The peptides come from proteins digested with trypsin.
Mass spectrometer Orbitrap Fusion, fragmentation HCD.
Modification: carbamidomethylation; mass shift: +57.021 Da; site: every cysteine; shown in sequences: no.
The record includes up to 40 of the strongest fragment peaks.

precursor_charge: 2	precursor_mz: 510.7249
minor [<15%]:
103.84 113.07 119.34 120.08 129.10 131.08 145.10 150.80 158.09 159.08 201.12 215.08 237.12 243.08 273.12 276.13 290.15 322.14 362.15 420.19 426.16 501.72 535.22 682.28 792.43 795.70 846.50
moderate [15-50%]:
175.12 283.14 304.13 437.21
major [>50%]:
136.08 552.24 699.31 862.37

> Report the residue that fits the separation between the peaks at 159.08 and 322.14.
The step is 163.06; tyrosine (Y) has residue mass 163.06 and matches it.

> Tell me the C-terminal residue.
R, arginine.

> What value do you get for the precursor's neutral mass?
The neutral mass is 1019.435 Da, from (m/z − 1.00728) × 2.

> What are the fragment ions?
[(175.12, "y1 +R"), (290.15, "y2 +D"), (437.21, "y3 +F"), (552.24, "y4 +D"), (699.31, "y5 +F"), (862.37, "y6 +Y"), (159.08, "b2 +GT"), (322.14, "b3 +Y"), (158.09, "y1-NH3"), (273.12, "y2-NH3"), (420.19, "y3-NH3"), (535.22, "y4-NH3"), (682.28, "y5-NH3"), (304.13, "b3-H2O"), (131.08, "a2"), (501.72, "parent-H2O²⁺"), (426.16, "YFD internal"), (120.08, "imm(F)"), (136.08, "imm(Y)")]

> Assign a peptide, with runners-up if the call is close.
GTYFDFDR
Probability correct: 99%

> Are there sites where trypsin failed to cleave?
No site was missed.

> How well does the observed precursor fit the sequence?
Calculated m/z: 510.7247; error: +0.4 ppm.

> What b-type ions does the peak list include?
b2 and b3.